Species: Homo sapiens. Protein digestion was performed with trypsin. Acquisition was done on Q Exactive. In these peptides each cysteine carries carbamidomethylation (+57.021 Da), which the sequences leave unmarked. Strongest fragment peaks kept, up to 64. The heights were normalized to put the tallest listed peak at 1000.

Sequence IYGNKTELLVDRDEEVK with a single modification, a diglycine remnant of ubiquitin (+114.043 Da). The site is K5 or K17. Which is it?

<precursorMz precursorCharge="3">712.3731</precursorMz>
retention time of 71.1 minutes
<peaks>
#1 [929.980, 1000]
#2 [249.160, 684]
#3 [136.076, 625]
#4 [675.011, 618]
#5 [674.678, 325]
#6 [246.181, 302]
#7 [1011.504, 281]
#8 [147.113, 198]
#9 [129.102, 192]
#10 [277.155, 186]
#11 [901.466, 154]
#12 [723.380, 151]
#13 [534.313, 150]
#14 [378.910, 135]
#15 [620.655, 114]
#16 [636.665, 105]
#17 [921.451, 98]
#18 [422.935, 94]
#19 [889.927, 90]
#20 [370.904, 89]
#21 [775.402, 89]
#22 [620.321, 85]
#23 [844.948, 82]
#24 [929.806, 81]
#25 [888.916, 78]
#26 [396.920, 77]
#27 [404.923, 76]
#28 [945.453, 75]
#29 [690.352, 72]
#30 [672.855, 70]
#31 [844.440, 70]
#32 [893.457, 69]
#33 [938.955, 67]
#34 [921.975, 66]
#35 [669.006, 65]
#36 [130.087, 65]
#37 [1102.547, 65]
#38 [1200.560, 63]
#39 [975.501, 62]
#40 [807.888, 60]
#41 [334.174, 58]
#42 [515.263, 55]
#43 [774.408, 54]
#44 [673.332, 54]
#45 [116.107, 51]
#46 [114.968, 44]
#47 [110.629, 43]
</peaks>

The peptide is IYGNK[GG]TELLVDRDEEVK, with the modification on K5. A modification at K5 accounts for y1 at 147.113, y2 at 246.181 and y12++ at 723.380, whereas one at K17 does not.

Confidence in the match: 0.99
Peaks accounted for: [(129.102, "y1-H2O"), (130.087, "y1-NH3"), (136.076, "Y immonium"), (147.113, "y1"), (246.181, "y2"), (249.160, "a2"), (277.155, "b2"), (334.174, "b3"), (620.321, "y15+++"), (620.655, "y15+++ isotope"), (672.855, "y11++"), (673.332, "b5-NH3"), (674.678, "y16+++"), (675.011, "y16+++ isotope"), (690.352, "b5"), (723.380, "y12++"), (775.402, "y6"), (844.440, "y13++"), (844.948, "y13++ isotope"), (901.466, "y14++"), (921.451, "y15-NH3++"), (929.980, "y15++"), (945.453, "b15++"), (1011.504, "y16++")]